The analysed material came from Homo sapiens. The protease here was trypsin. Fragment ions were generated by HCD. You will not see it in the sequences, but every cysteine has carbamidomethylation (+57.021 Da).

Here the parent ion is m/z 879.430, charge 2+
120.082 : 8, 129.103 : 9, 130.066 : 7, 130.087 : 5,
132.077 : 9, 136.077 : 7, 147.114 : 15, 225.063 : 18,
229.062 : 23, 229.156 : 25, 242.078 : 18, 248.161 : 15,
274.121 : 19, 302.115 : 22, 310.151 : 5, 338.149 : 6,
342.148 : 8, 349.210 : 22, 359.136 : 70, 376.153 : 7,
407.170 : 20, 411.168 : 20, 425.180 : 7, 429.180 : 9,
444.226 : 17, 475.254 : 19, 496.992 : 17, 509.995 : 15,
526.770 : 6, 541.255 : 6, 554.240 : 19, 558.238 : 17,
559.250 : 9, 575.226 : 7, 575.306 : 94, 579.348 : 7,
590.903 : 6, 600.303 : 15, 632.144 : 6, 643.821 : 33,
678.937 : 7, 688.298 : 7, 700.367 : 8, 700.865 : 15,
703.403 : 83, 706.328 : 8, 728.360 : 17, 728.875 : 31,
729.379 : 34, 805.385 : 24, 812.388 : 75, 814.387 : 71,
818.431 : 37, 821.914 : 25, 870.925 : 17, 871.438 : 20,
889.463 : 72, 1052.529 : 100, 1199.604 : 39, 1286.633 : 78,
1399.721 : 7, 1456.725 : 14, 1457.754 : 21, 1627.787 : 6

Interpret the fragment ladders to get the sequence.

Precursor m/z 879.430 at 2+ works out to 1756.845 Da neutral mass.

y series read C-terminus first; origin at water plus a proton (19.018):
y1 147.114: +128.096 = K
y2 248.161: +101.047 = T
y3 349.210: +101.049 = T
y5 575.306: +226.096 = a gap that fits E + P (order open)
y6 703.403: +128.097 = K
y7 818.431: +115.028 = D
y8 889.463: +71.032 = A
y9 1052.529: +163.066 = Y
y10 1199.604: +147.075 = F
y11 1286.633: +87.029 = S
y12 1399.721: +113.088 = L/I
y13 1456.725: +57.004 = G
Final y -> MH+: 301.13 = a gap, not read here

b series, reading in from the N-terminus, initial value a proton (1.007):
b2 302.115: +301.108 = a gap that fits D + W (order open)
b3 359.136: +57.021 = G
b5 559.250: +200.114 = a gap that fits L/I + S, or T + V (order open)
b6 706.328: +147.078 = F

Partial sequence: {301.108}GLSFYADK{226.096}TTK. L stands for leucine or isoleucine, which have the same mass.

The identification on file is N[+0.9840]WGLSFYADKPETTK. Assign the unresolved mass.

301.108: N[+0.9840]W, 301.106 by calculation
226.096: PE, 226.095 by calculation
The whole peptide comes to 1756.831 Da, against 1756.845 measured.

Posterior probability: 0.99
Peak identities:
147.114 y1 +K
248.161 y2 +T
349.210 y3 +T
575.306 y5 +PE
703.403 y6 +K
818.431 y7 +D
889.463 y8 +A
1052.529 y9 +Y
526.770 y9++
1199.604 y10 +F
600.303 y10++
1286.633 y11 +S
643.821 y11++
1399.721 y12 +L
700.367 y12++
1456.725 y13 +G
728.875 y13++
821.914 y14++ +W
302.115 b2 +N[+0.9840]W
359.136 b3 +G
559.250 b5 +LS
706.328 b6 +F
129.103 y1-H2O
130.087 y1-NH3
274.121 a2
870.925 precursor-NH3++
444.226 int WGLS
120.082 Imm-F
136.077 Imm-Y
729.379 y13++ isotope